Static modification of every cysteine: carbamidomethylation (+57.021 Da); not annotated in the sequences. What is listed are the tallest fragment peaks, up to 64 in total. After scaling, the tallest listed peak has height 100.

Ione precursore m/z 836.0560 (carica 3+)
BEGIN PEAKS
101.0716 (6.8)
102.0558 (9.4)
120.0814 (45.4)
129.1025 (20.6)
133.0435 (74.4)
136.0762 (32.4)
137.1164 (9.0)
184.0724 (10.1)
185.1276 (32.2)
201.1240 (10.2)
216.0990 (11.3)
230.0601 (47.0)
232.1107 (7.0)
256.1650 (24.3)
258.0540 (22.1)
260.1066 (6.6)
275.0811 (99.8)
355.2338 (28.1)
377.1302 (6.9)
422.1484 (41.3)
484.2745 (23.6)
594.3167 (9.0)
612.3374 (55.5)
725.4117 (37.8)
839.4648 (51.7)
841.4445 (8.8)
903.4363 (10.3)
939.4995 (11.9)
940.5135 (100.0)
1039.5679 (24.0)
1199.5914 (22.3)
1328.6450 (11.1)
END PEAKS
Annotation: Imm-Q 101.0716; Imm-E 102.0558; Imm-F 120.0814; a1 133.0435; Imm-Y 136.0762; y1 185.1276; int. VT 201.1240; int. TN 216.0990; int. CV-CO 232.1107; y2 256.1650; b2-NH3 258.0540; int. CV 260.1066; b2 275.0811; y3 355.2338; b3 422.1484; y4 484.2745; y5-H2O 594.3167; y5 612.3374; y6 725.4117; y7 839.4648; y8 940.5135; y9 1039.5679; y10 1199.5914; y11 1328.6450
Possible identities:
1. CNFYDNK(+8)DLECVTNLQEVAR(+10) | 99%
PTMs: a heavy SILAC label on K7 and a heavy SILAC label on R20; Calculated mass: 2505.1383 Da; Precursor error: +3.1 ppm; Protein match: Lysosomal protective protein (CTSA, P10619); Position in protein: 246-265; Order not shown by the fragments: C1-N2, Y4-L9

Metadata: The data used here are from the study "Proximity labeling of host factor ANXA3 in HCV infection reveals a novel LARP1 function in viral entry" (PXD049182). The sample: organism: Homo sapiens; hepatitis C virus; strain: Huh7.5; material: cell lysate streptavidin pull-down; extract: biotinylated proteins, streptavidin enrichment, in-gel trypsin digest. Enzyme: trypsin. The fragmentation method was HCD, and the measurements were made on Q Exactive.